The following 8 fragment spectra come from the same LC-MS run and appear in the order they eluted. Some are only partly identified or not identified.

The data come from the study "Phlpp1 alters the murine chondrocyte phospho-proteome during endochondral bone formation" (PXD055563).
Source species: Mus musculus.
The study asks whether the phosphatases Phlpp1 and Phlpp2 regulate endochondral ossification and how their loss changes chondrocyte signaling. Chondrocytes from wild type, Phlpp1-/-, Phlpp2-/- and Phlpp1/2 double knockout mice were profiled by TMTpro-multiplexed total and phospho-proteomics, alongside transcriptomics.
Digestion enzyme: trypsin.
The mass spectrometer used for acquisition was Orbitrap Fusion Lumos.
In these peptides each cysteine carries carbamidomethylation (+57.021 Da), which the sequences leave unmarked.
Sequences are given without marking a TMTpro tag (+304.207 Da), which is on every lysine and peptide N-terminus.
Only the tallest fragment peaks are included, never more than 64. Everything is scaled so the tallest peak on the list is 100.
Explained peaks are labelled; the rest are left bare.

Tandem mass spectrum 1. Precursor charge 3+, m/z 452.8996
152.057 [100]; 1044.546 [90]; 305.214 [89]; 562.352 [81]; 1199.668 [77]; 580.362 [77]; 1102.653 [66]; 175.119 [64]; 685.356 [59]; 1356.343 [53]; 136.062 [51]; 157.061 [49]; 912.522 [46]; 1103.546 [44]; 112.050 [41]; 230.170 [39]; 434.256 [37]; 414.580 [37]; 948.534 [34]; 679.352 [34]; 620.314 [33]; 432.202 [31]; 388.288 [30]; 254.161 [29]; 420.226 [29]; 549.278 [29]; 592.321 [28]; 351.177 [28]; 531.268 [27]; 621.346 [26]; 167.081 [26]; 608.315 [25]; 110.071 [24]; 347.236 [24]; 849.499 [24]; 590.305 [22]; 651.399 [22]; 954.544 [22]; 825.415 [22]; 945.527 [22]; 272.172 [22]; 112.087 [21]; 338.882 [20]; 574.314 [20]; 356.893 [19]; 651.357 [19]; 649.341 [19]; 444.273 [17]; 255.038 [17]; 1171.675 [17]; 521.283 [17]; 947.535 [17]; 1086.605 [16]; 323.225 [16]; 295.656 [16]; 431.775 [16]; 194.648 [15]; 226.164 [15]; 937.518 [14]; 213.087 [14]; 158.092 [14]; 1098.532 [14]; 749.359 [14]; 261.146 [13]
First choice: unknown

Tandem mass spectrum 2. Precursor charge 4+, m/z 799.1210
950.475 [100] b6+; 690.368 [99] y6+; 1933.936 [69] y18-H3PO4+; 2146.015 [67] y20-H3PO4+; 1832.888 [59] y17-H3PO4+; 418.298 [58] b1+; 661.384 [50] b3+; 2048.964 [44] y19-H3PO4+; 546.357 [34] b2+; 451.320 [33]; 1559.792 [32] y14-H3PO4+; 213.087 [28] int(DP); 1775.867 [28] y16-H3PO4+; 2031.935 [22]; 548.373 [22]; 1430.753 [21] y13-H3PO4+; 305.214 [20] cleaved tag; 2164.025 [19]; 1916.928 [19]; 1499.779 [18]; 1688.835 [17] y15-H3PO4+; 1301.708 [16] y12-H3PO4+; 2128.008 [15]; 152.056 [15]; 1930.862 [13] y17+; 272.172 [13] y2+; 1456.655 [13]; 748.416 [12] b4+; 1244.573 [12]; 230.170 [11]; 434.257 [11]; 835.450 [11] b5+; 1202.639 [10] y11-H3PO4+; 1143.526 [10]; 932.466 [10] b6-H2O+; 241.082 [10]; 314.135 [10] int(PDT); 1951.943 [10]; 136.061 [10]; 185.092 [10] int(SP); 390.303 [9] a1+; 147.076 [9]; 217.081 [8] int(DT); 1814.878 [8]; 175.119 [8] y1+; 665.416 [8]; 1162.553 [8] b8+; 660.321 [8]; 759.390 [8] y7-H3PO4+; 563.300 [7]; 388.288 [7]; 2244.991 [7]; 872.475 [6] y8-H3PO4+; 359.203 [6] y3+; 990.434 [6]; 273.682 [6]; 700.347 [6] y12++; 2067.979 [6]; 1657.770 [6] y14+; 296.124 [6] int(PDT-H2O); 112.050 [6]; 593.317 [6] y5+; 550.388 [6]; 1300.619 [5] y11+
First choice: LQDSSDPDTGSEEEVSSRLS(ph)PPHSPR
Conf.: secure
Error: +0.5 ppm
Bonds covered: 16 of 25
Order not shown by the fragments: P7-D8, G10-E12, S16-S20, P22-H23

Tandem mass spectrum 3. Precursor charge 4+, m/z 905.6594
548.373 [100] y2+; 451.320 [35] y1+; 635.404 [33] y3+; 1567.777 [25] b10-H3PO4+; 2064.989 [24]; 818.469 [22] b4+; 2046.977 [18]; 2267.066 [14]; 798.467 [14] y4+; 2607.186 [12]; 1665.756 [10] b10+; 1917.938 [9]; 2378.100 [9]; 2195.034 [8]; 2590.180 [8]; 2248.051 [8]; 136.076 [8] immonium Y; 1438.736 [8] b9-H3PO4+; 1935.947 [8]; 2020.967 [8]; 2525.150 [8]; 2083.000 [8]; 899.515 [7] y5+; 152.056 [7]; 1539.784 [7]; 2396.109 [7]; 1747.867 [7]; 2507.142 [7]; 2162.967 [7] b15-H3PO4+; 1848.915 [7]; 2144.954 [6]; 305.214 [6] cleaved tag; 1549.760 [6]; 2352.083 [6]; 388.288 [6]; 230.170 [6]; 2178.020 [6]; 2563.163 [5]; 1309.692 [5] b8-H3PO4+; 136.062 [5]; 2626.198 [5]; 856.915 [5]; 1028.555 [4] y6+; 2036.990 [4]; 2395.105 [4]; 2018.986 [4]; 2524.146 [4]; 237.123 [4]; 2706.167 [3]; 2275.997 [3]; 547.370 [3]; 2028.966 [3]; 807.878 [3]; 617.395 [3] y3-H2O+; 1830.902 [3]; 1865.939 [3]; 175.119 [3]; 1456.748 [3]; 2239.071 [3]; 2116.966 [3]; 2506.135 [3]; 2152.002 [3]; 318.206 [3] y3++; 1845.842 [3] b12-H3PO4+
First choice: IERDS(ph)REHEEPT(ph)TSEMAEETYSPK
Conf.: uncertain
Could also be: IERDS(ph)REHEEPTTS(ph)EMAEETYSPK (outside chance); IERDS(ph)REHEEPTT(ph)SEMAEETYSPK (outside chance)
Localization is not certain.

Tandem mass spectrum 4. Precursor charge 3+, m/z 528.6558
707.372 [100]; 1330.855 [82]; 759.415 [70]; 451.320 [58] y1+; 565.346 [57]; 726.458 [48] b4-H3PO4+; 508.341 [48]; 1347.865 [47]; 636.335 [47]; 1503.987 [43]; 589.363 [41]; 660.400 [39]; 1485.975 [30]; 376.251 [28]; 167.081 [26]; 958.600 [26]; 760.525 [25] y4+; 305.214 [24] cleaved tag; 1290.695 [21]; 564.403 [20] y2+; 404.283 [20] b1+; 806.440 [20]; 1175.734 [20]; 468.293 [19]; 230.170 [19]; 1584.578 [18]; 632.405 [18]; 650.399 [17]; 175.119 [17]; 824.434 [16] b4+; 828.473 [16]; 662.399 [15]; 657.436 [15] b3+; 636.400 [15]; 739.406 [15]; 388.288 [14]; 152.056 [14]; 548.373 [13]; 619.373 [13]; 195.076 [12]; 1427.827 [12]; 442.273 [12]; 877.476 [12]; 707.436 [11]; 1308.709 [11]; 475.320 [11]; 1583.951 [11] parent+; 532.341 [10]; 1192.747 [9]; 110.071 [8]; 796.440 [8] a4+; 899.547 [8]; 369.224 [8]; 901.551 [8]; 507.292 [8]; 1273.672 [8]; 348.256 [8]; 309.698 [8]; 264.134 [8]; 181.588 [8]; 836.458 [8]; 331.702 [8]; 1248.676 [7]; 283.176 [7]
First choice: VPRS(ph)PVIK
Conf.: favoured

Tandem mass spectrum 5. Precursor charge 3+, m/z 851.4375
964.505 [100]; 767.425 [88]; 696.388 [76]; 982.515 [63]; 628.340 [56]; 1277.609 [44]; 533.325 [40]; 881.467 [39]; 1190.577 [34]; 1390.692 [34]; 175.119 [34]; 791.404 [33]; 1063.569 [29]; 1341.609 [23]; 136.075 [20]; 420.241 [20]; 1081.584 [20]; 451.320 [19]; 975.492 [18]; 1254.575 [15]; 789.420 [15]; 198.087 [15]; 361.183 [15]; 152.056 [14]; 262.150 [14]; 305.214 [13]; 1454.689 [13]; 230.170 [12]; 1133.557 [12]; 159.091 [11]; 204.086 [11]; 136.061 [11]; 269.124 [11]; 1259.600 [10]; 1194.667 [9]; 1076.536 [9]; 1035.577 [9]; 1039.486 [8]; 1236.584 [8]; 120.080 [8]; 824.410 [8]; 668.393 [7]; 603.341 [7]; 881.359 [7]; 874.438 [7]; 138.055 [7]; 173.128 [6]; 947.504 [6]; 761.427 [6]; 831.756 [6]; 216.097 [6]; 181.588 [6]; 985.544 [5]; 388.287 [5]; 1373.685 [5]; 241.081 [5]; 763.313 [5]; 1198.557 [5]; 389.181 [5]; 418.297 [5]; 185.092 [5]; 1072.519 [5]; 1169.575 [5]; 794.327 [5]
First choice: no confident match

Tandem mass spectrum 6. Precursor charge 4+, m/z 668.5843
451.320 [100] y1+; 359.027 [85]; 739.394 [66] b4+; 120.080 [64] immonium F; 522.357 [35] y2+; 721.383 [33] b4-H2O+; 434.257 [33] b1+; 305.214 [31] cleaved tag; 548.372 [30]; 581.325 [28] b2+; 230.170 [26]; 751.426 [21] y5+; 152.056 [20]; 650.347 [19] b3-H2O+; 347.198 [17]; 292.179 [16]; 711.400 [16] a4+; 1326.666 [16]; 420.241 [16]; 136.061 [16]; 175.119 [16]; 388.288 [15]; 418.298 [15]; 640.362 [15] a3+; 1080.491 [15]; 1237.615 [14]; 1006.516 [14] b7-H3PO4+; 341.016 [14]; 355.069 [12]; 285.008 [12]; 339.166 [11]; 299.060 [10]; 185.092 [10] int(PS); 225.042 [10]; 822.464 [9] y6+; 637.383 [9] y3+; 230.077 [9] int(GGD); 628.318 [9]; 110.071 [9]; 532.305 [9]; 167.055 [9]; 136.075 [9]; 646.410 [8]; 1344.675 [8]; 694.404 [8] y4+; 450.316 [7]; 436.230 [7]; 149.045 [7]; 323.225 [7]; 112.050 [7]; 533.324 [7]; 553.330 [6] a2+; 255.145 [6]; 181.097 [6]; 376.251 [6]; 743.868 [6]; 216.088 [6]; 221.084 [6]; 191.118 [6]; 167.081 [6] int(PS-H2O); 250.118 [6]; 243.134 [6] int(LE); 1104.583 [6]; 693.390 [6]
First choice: EFSAPST(ph)PTGTLEFAGGDAK
Conf.: uncertain
Could also be: EFSAPS(ph)TPTGTLEFAGGDAK (outside chance); EFSAPSTPTGT(ph)LEFAGGDAK (outside chance); EFSAPSTPT(ph)GTLEFAGGDAK (outside chance)
Localization is not certain.

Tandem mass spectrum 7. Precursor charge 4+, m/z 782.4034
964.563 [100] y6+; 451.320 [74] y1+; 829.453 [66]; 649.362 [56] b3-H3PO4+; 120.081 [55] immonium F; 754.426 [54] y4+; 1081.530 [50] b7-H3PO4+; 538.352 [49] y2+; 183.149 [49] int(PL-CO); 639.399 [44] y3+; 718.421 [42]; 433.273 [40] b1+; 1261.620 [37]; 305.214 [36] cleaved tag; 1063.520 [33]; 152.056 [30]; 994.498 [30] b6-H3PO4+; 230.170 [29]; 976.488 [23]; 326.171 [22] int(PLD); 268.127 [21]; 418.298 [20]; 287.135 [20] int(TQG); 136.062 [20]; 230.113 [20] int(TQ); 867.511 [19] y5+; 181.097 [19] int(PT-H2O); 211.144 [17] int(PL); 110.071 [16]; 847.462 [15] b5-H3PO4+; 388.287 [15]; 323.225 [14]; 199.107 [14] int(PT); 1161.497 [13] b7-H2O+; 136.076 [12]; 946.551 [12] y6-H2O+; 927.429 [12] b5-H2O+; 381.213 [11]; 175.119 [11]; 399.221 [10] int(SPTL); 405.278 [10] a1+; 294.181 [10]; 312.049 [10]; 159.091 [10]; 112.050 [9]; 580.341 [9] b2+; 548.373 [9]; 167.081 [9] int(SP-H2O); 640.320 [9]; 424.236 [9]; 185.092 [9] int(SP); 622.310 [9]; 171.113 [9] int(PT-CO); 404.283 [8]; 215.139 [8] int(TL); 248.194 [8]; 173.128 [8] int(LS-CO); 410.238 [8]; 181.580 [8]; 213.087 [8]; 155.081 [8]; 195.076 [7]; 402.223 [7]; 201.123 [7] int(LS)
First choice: QFS(ph)PTM(ox)SPTLSSITQGVPLDTSK
Conf.: secure
Error: -0.3 ppm
Bonds covered: 8 of 22
Order not shown by the fragments: S3-V17

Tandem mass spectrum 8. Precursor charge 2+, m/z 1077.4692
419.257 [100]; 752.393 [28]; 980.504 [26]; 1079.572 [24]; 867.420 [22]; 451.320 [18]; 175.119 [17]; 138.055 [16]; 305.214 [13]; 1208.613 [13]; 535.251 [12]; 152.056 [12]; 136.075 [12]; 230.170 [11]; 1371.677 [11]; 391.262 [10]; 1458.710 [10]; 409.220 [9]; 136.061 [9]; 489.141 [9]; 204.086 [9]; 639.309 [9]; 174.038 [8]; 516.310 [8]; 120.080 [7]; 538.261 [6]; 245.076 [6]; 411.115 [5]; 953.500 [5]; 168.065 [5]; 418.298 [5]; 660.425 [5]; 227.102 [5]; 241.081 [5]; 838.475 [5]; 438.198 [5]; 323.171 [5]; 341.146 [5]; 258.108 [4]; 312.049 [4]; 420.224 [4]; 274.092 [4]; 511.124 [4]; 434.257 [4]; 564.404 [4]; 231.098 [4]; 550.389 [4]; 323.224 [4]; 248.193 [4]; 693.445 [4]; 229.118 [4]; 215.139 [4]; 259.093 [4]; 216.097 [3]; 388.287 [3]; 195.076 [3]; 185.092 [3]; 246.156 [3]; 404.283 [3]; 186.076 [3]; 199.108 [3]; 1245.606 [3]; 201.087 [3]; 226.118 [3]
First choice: no peptide assigned